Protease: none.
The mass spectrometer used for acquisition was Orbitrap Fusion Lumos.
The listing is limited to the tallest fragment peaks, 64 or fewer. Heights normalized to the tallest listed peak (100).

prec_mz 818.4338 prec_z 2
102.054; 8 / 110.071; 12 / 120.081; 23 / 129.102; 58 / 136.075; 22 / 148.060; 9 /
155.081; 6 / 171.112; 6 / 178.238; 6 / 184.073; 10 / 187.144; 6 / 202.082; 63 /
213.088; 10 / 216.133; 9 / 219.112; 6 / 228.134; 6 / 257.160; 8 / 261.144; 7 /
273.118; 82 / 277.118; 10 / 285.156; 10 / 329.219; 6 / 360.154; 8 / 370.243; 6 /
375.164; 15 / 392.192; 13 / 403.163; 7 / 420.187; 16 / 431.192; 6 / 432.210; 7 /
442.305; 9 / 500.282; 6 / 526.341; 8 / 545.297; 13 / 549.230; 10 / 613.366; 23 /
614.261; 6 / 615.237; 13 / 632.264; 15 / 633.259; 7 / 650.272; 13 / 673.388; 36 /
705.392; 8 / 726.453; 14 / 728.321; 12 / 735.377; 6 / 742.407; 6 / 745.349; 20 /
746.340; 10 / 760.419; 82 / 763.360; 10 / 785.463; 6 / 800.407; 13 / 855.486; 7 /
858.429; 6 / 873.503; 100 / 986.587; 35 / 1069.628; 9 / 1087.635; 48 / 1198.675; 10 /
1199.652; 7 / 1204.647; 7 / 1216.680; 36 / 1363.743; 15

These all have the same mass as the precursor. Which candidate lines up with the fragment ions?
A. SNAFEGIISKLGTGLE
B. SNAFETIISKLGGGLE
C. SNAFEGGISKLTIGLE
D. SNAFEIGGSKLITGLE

It's B: SNAFETIISKLGGGLE.

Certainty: high
Fragment matches: 873.503 is y9, 273.118 is b3, 760.419 is y8, 202.082 is b2, 1087.635 is y11, 673.388 is y7, 1216.680 is y12, 986.587 is y10, 120.081 is imm(F), 745.349 is b7-H2O, 420.187 is b4, 632.264 is b6-H2O, 1363.743 is y13, 392.192 is a4, 650.272 is b6, 545.297 is y6, 1198.675 is y12-H2O, 746.340 is b7-NH3, 763.360 is b7, 285.156 is internal LGGG, 549.230 is b5, 184.073 is b2-H2O, 277.118 is internal FE, 216.133 is internal SK, 148.060 is y1, 442.305 is internal IISK, 1069.628 is y11-H2O, 102.054 is imm(E), 855.486 is y9-H2O, 403.163 is b4-NH3, 1204.647 is b11, 432.210 is y5, 261.144 is y2, 1199.652 is y12-NH3, 228.134 is internal LGG, 219.112 is internal AF, 329.219 is internal ISK, 858.429 is b8-H2O, 742.407 is y8-H2O, 171.112 is internal LG